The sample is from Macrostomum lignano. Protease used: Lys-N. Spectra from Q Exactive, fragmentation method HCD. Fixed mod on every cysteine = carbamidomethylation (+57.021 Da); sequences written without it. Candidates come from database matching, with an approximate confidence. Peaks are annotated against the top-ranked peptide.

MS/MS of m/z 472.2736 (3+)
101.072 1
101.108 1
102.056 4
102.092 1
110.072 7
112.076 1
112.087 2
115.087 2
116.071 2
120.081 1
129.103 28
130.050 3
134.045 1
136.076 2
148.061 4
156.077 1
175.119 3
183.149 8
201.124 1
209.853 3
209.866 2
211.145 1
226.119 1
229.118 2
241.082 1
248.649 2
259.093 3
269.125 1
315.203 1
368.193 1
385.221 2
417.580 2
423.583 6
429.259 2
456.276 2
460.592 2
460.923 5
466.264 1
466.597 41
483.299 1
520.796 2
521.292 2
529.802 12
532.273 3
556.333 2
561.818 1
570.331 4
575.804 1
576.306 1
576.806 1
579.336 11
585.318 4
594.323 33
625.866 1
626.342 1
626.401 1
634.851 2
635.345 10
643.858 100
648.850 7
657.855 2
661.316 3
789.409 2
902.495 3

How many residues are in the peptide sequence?
11 residues.

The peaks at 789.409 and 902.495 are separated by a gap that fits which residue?
Gap of 113.086 observed, consistent with residue mass 113.084 for leucine or isoleucine (L/I).

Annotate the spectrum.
[(148.061, "y_1"), (532.273, "y_4"), (661.316, "y_5"), (789.409, "y_6"), (902.495, "y_7"), (529.802, "y_8²⁺"), (594.323, "y_9²⁺"), (643.858, "y_10²⁺"), (626.401, "b_5"), (130.050, "y_1-H2O"), (259.093, "y_2-H2O"), (520.796, "y_8-H2O²⁺"), (521.292, "y_8-NH3²⁺"), (585.318, "y_9-H2O²⁺"), (634.851, "y_10-H2O²⁺"), (635.345, "y_10-NH3²⁺"), (211.145, "b_2-NH3"), (248.649, "b_4-NH3²⁺"), (625.866, "b_10-NH3²⁺"), (101.108, "a_1"), (466.264, "precursor-H2O³⁺"), (466.597, "precursor-NH3³⁺"), (201.124, "internal VE-CO"), (229.118, "internal VE"), (385.221, "internal VER"), (102.056, "Imm-E"), (112.087, "Imm-R-NH3")]

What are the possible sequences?
1) KVERIKERVEE: 99%